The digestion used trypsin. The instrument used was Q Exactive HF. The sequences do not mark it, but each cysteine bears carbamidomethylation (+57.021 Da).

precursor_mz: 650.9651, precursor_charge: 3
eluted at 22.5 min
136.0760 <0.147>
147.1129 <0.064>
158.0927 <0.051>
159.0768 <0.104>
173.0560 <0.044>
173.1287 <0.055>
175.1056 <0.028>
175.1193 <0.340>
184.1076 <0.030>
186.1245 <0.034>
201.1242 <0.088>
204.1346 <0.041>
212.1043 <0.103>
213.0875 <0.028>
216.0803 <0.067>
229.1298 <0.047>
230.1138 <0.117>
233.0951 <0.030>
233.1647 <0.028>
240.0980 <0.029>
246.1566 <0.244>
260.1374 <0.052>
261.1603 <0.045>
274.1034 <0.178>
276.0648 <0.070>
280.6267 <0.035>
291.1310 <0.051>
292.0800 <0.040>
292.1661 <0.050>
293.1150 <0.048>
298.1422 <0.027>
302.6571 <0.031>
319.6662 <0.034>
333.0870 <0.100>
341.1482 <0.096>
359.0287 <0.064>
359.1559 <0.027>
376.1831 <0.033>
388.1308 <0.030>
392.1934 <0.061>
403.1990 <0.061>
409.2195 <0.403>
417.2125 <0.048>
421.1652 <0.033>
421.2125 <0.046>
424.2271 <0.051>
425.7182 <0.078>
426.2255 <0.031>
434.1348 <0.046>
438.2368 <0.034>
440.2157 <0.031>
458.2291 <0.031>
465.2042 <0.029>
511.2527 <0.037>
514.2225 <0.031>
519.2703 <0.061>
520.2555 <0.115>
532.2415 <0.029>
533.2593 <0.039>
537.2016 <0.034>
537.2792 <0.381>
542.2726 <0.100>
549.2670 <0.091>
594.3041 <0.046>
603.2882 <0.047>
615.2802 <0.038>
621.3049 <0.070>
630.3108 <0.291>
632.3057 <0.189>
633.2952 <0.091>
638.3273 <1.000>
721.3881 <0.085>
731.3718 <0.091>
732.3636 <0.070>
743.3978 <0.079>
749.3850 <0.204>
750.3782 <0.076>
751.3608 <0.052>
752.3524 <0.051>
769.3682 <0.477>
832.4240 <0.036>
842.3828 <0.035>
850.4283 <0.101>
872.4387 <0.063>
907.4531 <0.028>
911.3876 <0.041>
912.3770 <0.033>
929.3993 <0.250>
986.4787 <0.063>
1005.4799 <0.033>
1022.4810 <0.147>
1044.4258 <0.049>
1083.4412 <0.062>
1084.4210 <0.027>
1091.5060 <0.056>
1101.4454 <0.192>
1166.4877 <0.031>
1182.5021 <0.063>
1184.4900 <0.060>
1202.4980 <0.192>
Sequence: KYEQTVTGDCMTQYAR
Assignment confidence: 99%
Modifications: only the fixed ones
Molecular formula: C81H127N23O29S2
Calculated monoisotopic mass: 1949.8611 Da
Precursor mass error: +6.3 ppm
Matched intensity: 77%
Bond coverage: 13 of 15
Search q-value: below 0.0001
Order not fixed by the main ion series: K1-Y2, T5-V6
Fragment assignments: 136.08 imm Y, 158.09 y1-NH3, 159.08 internal-TG, 173.06 internal-GD, 173.13 internal-TV-CO, 175.12 y1, 201.12 internal-TV, 212.10 internal-QT-H2O, 229.13 y2-NH3, 230.11 internal-QT, 233.10 internal-MT, 246.16 y2, 274.10 internal-TGD, 276.06 internal-DC, 292.08 internal-CM, 292.17 b2, 293.12 internal-YE, 319.67 y5(2+), 333.09 internal-GDC, 341.15 internal-EQT-H2O, 359.16 internal-EQT, 376.18 y6-H2O(2+), 392.19 y3-NH3, 403.20 b3-H2O, 409.22 y3, 421.21 b3, 425.72 b7(2+), 434.13 internal-TGDC, 458.23 internal-EQTV, 465.20 y7(2+), 519.27 y4-H2O, 520.26 y4-NH3, 532.24 b4-NH3, 537.28 y4, 549.27 b4, 621.30 y5-NH3, 632.31 b5-H2O, 633.30 b5-NH3, 638.33 y5, 721.39 a6, 731.37 b6-H2O, 732.36 b6-NH3, 749.39 b6, 751.36 y6-H2O, 769.37 y6, 832.42 b7-H2O, 850.43 b7, 907.45 b8, 911.39 y7-H2O, 912.38 y7-NH3, 929.40 y7, 1022.48 b9, 1044.43 y8, 1083.44 y9-H2O, 1084.42 y9-NH3, 1101.45 y9, 1182.50 b10, 1184.49 y10-H2O, 1202.50 y10